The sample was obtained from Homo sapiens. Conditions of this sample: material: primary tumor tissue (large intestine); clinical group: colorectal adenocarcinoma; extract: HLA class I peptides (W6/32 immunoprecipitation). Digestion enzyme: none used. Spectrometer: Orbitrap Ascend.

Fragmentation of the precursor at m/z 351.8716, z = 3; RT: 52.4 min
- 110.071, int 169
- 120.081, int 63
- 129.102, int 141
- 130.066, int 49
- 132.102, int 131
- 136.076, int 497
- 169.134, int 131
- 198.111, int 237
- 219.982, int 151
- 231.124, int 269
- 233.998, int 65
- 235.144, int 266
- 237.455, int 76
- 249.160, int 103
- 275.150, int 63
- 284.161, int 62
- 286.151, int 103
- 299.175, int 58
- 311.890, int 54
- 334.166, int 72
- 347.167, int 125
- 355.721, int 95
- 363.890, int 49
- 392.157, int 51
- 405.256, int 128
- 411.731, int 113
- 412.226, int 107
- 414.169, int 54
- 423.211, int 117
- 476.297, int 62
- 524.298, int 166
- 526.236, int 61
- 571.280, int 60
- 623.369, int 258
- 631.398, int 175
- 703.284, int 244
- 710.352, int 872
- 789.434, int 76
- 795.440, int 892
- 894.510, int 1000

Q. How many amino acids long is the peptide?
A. 8 residues long.

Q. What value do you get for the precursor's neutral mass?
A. Take the m/z, subtract 1.00728, multiply what remains by 3, and you get 1052.593 Da.

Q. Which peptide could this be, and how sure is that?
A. REHMRLVL (prob. 0.99)

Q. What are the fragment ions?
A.
| m/z | ion |
|---|---|
| 110.071 | immonium H |
| 132.102 | y1 |
| 286.151 | b2 |
| 347.167 | b5-NH3(2+) |
| 412.226 | b6(2+) |
| 423.211 | b3 |
| 631.398 | y5 |
| 710.352 | b5 |

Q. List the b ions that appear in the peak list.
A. b2, b3, b5 and b6.

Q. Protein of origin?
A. TNF receptor-associated factor 5 (TRAF5, O00463), residues 247 to 254.